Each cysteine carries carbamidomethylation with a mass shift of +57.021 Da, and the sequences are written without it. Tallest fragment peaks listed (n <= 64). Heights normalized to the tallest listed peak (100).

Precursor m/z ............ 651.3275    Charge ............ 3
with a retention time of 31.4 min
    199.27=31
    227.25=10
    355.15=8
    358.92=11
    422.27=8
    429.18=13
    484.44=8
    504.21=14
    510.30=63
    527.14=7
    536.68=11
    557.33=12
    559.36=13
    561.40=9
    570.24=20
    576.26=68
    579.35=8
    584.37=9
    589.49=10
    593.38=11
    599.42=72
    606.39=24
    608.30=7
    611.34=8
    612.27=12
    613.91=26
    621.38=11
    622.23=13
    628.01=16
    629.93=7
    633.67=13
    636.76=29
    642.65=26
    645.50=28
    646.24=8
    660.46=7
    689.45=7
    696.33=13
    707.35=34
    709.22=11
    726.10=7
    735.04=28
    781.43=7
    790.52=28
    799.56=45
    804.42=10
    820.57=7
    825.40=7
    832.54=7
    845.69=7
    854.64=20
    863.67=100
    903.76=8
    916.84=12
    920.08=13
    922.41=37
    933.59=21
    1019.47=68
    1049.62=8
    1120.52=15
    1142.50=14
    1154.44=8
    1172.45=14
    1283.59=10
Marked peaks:
422.27,y3
559.36,y4
696.33,y5
825.40,y6
922.41,y7
1019.47,y8
510.30,y8²⁺
1120.52,y9
1283.59,y10
642.65,y10²⁺
735.04,y12²⁺
799.56,y13²⁺
863.67,y14²⁺
576.26,y14³⁺
920.08,y15²⁺
613.91,y15³⁺
227.25,b2
484.44,b4
832.54,b7
933.59,b8
903.76,b15²⁺
726.10,y12-H2O²⁺
790.52,y13-H2O²⁺
199.27,a2
645.50,parent-H2O³⁺
Sequence: LIKEGKYTPPEHHCDK
Conf.: 0.99
Competing matches: nothing close
Molecular formula: C86H134N24O26S
Intensity explained: 57%
Backbone bonds with an ion: 13 of 15
Protein match: NADH dehydrogenase [ubiquinone] iron-sulfur protein 5 (NDUFS5, A0A6J0UDM3)
Species: Pogona vitticeps
Stretches of unproven order: G5-K6, C14-D15

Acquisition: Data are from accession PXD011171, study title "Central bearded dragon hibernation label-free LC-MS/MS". Sample species: Pogona vitticeps. Proteolysis: trypsin. MS/MS acquired on Orbitrap Fusion Lumos. The fragment scans are low resolution (about ±0.5 m/z).